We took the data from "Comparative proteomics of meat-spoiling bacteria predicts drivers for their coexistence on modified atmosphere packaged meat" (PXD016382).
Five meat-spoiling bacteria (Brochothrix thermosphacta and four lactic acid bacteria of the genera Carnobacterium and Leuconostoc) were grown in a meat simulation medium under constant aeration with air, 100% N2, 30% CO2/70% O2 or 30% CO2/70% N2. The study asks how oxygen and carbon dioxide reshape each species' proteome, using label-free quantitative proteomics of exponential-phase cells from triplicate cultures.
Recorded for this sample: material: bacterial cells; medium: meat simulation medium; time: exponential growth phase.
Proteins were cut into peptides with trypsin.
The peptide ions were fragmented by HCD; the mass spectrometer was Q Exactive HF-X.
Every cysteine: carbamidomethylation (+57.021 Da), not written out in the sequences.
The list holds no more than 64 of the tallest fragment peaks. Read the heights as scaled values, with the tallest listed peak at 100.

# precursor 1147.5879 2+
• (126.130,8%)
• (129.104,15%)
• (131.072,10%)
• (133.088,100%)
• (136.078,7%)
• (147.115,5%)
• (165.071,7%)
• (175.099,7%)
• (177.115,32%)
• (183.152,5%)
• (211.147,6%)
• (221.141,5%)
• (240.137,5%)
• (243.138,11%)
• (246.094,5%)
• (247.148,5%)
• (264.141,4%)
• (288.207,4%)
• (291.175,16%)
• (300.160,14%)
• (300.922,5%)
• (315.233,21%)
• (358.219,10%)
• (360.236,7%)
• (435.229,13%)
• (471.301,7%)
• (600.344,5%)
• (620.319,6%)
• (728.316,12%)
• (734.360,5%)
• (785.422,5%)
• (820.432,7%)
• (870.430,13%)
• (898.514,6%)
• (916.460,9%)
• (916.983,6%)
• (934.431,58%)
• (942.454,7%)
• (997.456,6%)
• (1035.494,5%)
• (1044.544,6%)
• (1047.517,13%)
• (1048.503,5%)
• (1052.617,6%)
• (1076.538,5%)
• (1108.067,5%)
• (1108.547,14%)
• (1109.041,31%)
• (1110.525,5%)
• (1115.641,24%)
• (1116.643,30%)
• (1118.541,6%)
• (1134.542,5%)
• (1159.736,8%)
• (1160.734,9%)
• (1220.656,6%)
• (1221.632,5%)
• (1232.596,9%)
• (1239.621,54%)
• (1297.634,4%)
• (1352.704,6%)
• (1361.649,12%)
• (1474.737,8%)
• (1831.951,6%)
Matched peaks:
m/z 147.12: y1 +K
m/z 934.43: y8
m/z 1047.52: y9 +L
m/z 1118.54: y10 +A
m/z 1232.60: y11 +N
m/z 1361.65: y12 +E
m/z 1474.74: y13 +I
m/z 1831.95: y16 +PLF
m/z 916.46: y16 2+
m/z 243.14: b2 +IE
m/z 300.16: b3 +G
m/z 820.43: b7
m/z 129.10: y1-H2O
m/z 870.43: y8-CH4SO
m/z 1044.54: b9-H2O
m/z 358.22: internal PLF
m/z 471.30: internal PLFI
m/z 600.34: internal PLFIE
m/z 136.08: immonium Y
Suggested sequence: IEGYPLFIENALPGEEM(ox)EVK
Probability correct: 99%
Modified residues: oxidation on M17
Share of listed intensity explained: 29%
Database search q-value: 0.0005
Stretches of unproven order: I1-E2, P5-F7, P13-V19